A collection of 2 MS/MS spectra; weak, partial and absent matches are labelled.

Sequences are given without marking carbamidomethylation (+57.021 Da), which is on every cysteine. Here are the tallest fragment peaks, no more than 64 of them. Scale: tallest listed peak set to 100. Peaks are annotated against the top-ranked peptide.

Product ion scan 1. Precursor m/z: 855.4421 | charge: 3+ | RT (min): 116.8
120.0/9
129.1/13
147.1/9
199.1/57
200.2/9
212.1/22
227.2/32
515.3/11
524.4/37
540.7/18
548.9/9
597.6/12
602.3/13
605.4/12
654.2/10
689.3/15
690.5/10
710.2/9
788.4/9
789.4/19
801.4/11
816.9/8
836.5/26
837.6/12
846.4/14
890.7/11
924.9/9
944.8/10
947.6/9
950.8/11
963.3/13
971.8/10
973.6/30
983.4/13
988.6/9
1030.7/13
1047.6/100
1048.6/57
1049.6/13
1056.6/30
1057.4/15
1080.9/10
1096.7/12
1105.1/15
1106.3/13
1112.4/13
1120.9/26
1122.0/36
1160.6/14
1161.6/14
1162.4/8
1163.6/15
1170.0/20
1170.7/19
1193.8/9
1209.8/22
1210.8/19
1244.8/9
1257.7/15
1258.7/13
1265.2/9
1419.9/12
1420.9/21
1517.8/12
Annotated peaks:
120.0  immonium F
199.1  a2
227.2  b2
515.3  y4
524.4  y9(2+) or b5-18
548.9  b10-98(2+)
602.3  y5
605.4  b11-98(2+)
654.2  b11(2+) or b12-98(2+)
689.3  y6
836.5  y7
837.6  y7 13C
947.6  y16(2+)
963.3  y17-98(2+)
1047.6  y9
1048.6  y9 13C
1105.1  y19(2+)
1120.9  y20-98(2+)
1160.6  y10
1170.0  y20(2+)
1257.7  y11
1258.7  y11 13C
1419.9  b13-98
1517.8  b13
Ranked matches: {"LLEGEESRIS(+79.97)LPLPNFSSLNLR": "toss-up, 50%", "LLEGEES(+79.97)RISLPLPNFSSLNLR": "toss-up, 45%"}
These differ only in where the modification sits.
Taxon: Homo sapiens
Neutral mass: 2563.304 Da

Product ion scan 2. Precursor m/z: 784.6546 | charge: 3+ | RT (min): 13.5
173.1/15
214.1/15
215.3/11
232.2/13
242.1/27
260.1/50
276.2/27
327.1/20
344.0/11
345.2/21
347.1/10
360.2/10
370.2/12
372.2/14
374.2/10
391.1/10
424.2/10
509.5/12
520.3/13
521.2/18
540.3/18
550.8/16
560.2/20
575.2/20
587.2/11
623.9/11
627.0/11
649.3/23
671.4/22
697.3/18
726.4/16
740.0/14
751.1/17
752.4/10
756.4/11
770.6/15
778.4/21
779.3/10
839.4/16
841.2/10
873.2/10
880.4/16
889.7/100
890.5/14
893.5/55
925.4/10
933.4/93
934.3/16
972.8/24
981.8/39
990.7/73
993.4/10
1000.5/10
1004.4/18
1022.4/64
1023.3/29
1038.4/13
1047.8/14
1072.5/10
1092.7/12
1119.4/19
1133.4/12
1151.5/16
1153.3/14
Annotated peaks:
173.1  b2
242.1  b3-18
260.1  b3
276.2  y2
345.2  a4
374.2  y3-17
520.3  y4
550.8  b11(2+)
575.2  b6
627.0  y10(2+)
649.3  y5
778.4  y6
779.3  y6 13C
839.4  b9-18
889.7  y15(2+)
893.5  y7
981.8  b18(2+)
990.7  y17(2+)
1004.4  y8-18
1022.4  y8
1023.3  y8 13C
1119.4  y20(2+)
1133.4  y9-18
1151.5  y9
Ranked matches: {"N(+0.98)GSLDSPGKQDTEEDEEEDEK": "very likely, 95%"}
Explained intensity: 53%
Taxon: Homo sapiens
Neutral mass: 2350.942 Da

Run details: The sample was obtained from Homo sapiens. Digestion: trypsin. Mass spectrometer Orbitrap Eclipse, fragmentation HCD. Fragment masses are of low resolution, good to about 0.5 m/z.